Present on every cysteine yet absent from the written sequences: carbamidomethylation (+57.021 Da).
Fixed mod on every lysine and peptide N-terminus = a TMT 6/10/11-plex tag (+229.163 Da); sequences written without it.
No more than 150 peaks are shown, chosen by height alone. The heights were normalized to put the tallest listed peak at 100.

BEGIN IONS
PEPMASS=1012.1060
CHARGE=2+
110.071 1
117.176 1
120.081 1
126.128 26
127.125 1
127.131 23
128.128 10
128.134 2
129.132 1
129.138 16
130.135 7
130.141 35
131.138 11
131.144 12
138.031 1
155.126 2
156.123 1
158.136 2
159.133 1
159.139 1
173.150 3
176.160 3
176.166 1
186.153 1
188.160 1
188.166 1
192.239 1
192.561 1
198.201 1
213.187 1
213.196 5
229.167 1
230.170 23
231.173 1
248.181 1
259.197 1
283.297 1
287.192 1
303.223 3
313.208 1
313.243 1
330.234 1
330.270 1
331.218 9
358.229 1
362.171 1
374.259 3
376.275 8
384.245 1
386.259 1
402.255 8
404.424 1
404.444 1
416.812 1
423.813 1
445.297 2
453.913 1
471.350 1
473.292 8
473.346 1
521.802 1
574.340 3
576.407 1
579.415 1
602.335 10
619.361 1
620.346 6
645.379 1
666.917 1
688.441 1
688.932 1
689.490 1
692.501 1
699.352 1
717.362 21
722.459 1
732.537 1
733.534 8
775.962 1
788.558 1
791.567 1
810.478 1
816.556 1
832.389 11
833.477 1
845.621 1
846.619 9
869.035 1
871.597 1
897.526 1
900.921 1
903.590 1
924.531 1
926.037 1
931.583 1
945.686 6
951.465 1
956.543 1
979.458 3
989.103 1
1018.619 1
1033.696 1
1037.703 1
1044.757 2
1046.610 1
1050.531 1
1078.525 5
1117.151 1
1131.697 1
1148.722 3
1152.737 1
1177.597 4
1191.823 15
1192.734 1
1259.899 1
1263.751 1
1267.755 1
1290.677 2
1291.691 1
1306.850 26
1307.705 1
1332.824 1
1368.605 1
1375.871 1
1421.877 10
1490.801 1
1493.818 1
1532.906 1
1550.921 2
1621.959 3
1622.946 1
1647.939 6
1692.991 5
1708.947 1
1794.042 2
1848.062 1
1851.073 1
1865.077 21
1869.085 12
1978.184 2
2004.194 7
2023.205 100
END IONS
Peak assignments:
m/z 376.275: y1
m/z 733.534: y2
m/z 846.619: y3
m/z 945.686: y4
m/z 1044.757: y5
m/z 1191.823: y6
m/z 1306.850: y7
m/z 1421.877: y8
m/z 1550.921: y9
m/z 775.962: y9^2
m/z 1621.959: y10
m/z 1692.991: y11
m/z 331.218: b1
m/z 402.255: b2
m/z 473.292: b3
m/z 602.335: b4
m/z 717.362: b5
m/z 832.389: b6
m/z 979.458: b7
m/z 1078.525: b8
m/z 1177.597: b9
m/z 1290.677: b10
m/z 1647.939: b11
m/z 1532.906: y9-H2O
m/z 384.245: b2-H2O
m/z 699.352: b5-H2O
m/z 303.223: a1
m/z 374.259: a2
m/z 445.297: a3
m/z 574.340: a4
m/z 951.465: a7
m/z 1050.531: a8
m/z 2023.205: precursor
m/z 362.171: int. DFV
m/z 471.350: int. LK
m/z 120.081: immonium F
m/z 230.170: cleaved tag
m/z 126.128: reporter
m/z 127.125: reporter
m/z 127.131: reporter
m/z 128.128: reporter
m/z 128.134: reporter
m/z 129.132: reporter
m/z 129.138: reporter
m/z 130.135: reporter
m/z 130.141: reporter
m/z 131.138: reporter
m/z 131.144: reporter
m/z 231.173: cleaved tag 13C
m/z 1291.691: b10 13C
Shortlist:
  TAAEN[Deamidated]DFVVLKK (prob. 0.99)
Modifications: deamidation on N5; Molecular formula: C84[13C]12H158N17[15N]3O26; Monoisotopic mass: 2022.1970 Da; Bond coverage: 11 of 11; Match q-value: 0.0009; Protein match: Keratin, type II cytoskeletal 4 (KRT4, P19013); Location: 235-246; Protein's organism: Homo sapiens; Measured neutral mass: 2022.197 Da; Order taken from the database: none

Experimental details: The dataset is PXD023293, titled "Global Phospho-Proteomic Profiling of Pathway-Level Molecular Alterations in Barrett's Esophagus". Species sampled: Homo sapiens. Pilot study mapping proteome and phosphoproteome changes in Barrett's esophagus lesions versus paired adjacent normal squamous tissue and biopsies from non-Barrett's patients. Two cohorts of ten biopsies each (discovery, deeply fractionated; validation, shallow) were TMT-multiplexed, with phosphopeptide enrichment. Proteolytic enzyme: trypsin. The instrument used was Q Exactive HF-X. Where isotope peaks gave a fragment's charge, it was converted to its singly charged m/z.